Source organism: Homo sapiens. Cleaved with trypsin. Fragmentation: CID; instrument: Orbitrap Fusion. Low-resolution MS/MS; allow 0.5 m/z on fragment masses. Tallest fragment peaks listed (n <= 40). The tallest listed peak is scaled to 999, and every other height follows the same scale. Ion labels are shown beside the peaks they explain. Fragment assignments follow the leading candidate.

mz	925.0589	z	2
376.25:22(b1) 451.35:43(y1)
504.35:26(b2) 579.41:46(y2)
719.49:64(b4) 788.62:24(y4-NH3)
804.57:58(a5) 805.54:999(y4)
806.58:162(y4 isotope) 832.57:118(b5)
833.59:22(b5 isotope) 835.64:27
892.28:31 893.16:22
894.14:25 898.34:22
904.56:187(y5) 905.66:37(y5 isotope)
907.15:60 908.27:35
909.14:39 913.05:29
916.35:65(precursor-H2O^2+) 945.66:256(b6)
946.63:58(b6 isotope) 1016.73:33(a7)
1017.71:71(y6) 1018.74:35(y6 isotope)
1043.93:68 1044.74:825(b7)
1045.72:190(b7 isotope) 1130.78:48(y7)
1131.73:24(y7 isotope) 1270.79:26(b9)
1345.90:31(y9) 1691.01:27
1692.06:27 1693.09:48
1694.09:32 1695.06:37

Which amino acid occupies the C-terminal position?
That is lysine (K).

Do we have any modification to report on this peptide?
Yes, it bears a TMTpro tag on the N-terminus and a TMTpro tag on K11.

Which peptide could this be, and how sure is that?
[+304.2071]-AQSQLLVPEQK[+304.2071] (0.99)

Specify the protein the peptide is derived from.
Inositol polyphosphate 5-phosphatase OCRL (OCRL, Q01968), residues 117 to 127.